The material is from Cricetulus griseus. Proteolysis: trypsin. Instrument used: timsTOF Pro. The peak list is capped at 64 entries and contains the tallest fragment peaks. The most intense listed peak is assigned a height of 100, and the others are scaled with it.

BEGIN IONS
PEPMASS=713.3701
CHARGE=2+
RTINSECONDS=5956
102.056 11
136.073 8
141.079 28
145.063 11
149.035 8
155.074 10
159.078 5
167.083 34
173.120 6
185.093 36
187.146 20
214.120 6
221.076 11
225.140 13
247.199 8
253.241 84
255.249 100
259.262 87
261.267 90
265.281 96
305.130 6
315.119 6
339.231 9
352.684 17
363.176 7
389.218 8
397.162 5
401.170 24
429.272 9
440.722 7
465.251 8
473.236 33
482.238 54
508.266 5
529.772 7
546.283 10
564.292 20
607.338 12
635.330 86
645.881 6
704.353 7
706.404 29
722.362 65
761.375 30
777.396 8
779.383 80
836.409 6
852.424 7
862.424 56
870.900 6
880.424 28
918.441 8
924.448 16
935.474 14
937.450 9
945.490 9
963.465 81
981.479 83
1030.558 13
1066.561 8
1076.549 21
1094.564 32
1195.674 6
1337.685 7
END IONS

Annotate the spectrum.
b_3+ +(tmtpro)-DGS 564.292; b_4+ +A 635.330; b_5+ +S 722.362; b_6+ +G 779.383; b_7+ +T 880.424; b_8+ +T 981.479; b_9+ +L 1094.564; b_3-H2O+ 546.283; b_5-H2O+ 704.353; b_6-H2O+ 761.375; b_7-H2O+ 862.424; b_8-H2O+ 963.465; b_9-H2O+ 1076.549; a_4+ 607.338; a_9+ 1066.561; int TTLL 429.272; E immonium 102.056

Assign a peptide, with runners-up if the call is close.
(tmtpro)-DGSASGTTLLEA (prob. 99%)

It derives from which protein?
Elongation factor 1-alpha 1 (EEF1A1, P62629), residues 220 to 231; number of other genes with the same peptide: 6.

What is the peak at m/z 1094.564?
At m/z 1094.564: b_9+, corresponding to the first 9 residues (DGSASGTTL), charge 1+.

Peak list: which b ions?
b3, b4, b5, b6, b7, b8 and b9.